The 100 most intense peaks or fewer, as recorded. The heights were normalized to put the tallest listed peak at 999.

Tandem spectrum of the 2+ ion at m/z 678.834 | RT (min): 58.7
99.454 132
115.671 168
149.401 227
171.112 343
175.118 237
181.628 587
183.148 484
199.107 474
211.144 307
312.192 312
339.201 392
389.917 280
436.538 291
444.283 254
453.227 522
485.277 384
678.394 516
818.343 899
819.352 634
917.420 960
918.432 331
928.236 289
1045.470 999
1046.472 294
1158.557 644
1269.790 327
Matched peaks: 175.118 y1 +R, 453.227 y3 +FM, 818.343 y6 +YSD, 917.420 y7 +V, 1045.470 y8 +Q, 1158.557 y9 +I, 199.107 b2 +TP, 312.192 b3 +I, 171.112 a2, 183.148 int(PI-28), 211.144 int(PI), 339.201 int(PIQ), 819.352 y6 isotope, 1046.472 y8 isotope
Possible identities:
- TPIQVYSDFMR [very strong]
Molecular formula: C61H93N15O18S | Monoisotopic mass: 1355.6544 Da | Explained intensity: 66% | Bond coverage: 6 of 10 | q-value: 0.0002 | Observed mass: 1355.653 Da | Order not shown by the fragments: T1-P2, Y6-D8, F9-M10

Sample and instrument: The sample under study is from Arabidopsis thaliana. The sample: material: seedlings; time: 1 week old; genotype: gyf-1 complemented with pGYF1-GYF1-GFP; treatment: GFP-Trap pull-down; extract: GFP-Trap immunoprecipitate, on-bead digest. Digestion protease: trypsin. The instrument in this experiment was Orbitrap Eclipse; ions were fragmented by HCD.